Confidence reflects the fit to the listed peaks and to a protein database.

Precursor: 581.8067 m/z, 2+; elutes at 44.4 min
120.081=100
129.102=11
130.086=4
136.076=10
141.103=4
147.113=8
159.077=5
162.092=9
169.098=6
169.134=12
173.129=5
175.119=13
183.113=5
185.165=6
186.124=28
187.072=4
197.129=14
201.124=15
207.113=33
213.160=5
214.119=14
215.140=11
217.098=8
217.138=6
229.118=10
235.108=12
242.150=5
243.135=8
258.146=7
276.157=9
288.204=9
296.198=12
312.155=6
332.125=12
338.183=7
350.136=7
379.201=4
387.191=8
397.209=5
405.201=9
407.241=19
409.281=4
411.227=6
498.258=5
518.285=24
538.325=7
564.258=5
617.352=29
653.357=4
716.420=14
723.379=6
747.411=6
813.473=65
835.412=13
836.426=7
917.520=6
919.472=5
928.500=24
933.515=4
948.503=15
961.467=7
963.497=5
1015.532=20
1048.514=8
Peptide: FSDPVVLEEK
ID confidence: very high, 99%
Also possible: -
Chemical formula: C53H83N11O18 | Theoretical neutral mass: 1161.5918 Da | Mass error: +6.1 ppm | Share of listed intensity explained: 67% | Backbone bonds with an ion: 9 of 9 | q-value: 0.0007 | Measured neutral mass: 1161.599 Da
Annotation:
120.081	immonium F
129.102	y(1)-H2O
130.086	y(1)-NH3
147.113	y(1)
169.134	internal PV-CO
185.165	internal VL-CO
197.129	internal PV
207.113	a(2)
213.160	internal VL
215.140	internal LE-CO
217.098	b(2)-H2O
235.108	b(2)
243.135	internal LE
258.146	y(2)-H2O
276.157	y(2)
296.198	internal PVV
312.155	internal DPV
332.125	b(3)-H2O
350.136	b(3)
387.191	y(3)-H2O
405.201	y(3)
407.241	y(7)²⁺
409.281	internal PVVL
411.227	internal DPVV
518.285	y(4)
538.325	internal PVVLE
617.352	y(5)
716.420	y(6)
813.473	y(7)
928.500	y(8)
1015.532	y(9)

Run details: The protease used was trypsin. Measurements were performed with Orbitrap Fusion Lumos as the instrument.